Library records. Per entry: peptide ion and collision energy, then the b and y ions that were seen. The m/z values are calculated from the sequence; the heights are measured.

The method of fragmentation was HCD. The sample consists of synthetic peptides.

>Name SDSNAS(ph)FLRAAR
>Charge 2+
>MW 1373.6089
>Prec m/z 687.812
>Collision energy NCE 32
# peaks
1058.430 8 (b9)
900.445 19 (y7)
733.447 19 (y6)
586.782 53 (y10++)
475.178 11 (b5)
450.726 8 (y7++)
404.141 10 (b4)
367.227 51 (y6++)
317.193 42 (y3)
290.098 19 (b3)
246.156 15 (y2)
203.066 43 (b2)
175.119 100 (y1)

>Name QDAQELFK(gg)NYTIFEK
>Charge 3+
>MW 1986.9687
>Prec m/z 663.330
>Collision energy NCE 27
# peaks
1303.668 10 (y9)
1156.600 23 (y8)
930.462 14 (y14++)
914.462 100 (y7)
872.949 21 (y13++)
837.430 12 (y12++)
832.384 16 (b7)
800.419 63 (y6)
773.401 18 (y11++)
708.880 18 (y10++)
685.315 21 (b6)
652.338 63 (y9++)
637.356 87 (y5)
578.803 60 (y8++)
572.231 12 (b5)
536.308 32 (y4)
423.224 53 (y3)
315.130 23 (b3)
276.155 18 (y2)
244.093 15 (b2)
147.113 26 (y1)

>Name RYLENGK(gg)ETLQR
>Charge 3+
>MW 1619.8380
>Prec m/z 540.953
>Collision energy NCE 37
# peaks
945.511 5 (y7)
888.490 5 (y6)
733.363 44 (b6)
676.341 19 (b5)
646.352 100 (y5)
562.298 23 (b4)
517.309 61 (y4)
433.256 14 (b3)
416.262 22 (y3)
320.172 6 (b2)
303.178 16 (y2)
175.119 33 (y1)

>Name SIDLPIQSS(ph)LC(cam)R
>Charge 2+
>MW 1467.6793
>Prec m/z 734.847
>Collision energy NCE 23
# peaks
1268.570 12 (y10)
1153.544 5 (y9)
1040.459 100 (y8)
854.462 2 (b8)
830.323 4 (y6)
767.430 3 (b7)
702.264 10 (y5)
639.371 2 (b6)
634.789 8 (y10++)
615.232 4 (y4)
577.275 16 (y9++)
526.287 3 (b5)
520.733 36 (y8++)
448.234 2 (y3)
429.234 24 (b4)
335.150 2 (y2)
316.150 59 (b3)
201.123 12 (b2)
175.119 3 (y1)

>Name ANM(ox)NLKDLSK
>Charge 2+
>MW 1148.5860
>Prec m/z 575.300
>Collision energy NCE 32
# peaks
916.456 10 (b8)
817.478 100 (y7)
803.372 17 (b7)
688.345 17 (b6)
539.782 47 (y9++)
482.760 15 (y8++)
462.256 89 (y4)
409.243 14 (y7++)
347.229 67 (y3)
333.123 82 (b3)
234.145 80 (y2)
147.113 67 (y1)

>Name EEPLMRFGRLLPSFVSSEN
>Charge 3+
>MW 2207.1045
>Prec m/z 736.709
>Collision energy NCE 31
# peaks
1040.038 16 (y18++)
1038.533 71 (b18++)
975.517 42 (y17++)
974.011 38 (b17++)
930.495 49 (b16++)
886.979 73 (b15++)
866.389 2 (y8)
837.445 94 (b14++)
804.928 1 (y14++)
763.911 23 (b13++)
720.395 1 (b12++)
671.869 15 (b11++)
615.327 5 (b10++)
558.785 3 (b9++)
535.236 2 (y5)
436.167 11 (y4)
349.135 11 (y3)
262.103 17 (y2)
259.092 18 (b2)
133.061 100 (y1)

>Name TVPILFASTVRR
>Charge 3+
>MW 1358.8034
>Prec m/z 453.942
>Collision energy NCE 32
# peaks
949.558 4 (y8)
836.474 5 (y7)
689.405 5 (y6)
618.368 4 (y5)
580.351 100 (y10++)
531.825 38 (y9++)
531.336 2 (y4)
475.283 81 (y8++)
418.741 18 (y7++)
345.206 3 (y6++)
309.688 1 (y5++)
201.123 11 (b2)
175.119 12 (y1)

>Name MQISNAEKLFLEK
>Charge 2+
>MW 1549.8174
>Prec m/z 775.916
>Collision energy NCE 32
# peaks
1419.784 1 (y12)
1404.719 2 (b12)
1291.726 32 (y11)
1275.677 4 (b11)
1178.642 46 (y10)
1162.593 5 (b10)
1091.609 11 (y9)
1015.524 6 (b9)
977.567 12 (y8)
906.529 9 (y7)
902.440 2 (b8)
777.487 11 (y6)
774.345 2 (b7)
710.396 5 (y12++)
649.392 11 (y5)
646.366 14 (y11++)
645.302 3 (b6)
589.824 8 (y10++)
546.308 2 (y9++)
536.308 14 (y4)
460.222 2 (b4)
389.239 11 (y3)
373.190 13 (b3)
276.155 12 (y2)
260.106 100 (b2)
147.113 12 (y1)

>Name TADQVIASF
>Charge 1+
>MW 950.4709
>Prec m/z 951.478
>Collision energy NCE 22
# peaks
786.399 58 (b8)
779.393 3 (y7)
699.367 89 (b7)
628.330 97 (b6)
536.308 6 (y5)
515.246 100 (b5)
437.239 5 (y4)
416.178 22 (b4)
288.119 4 (b3)
253.118 3 (y2)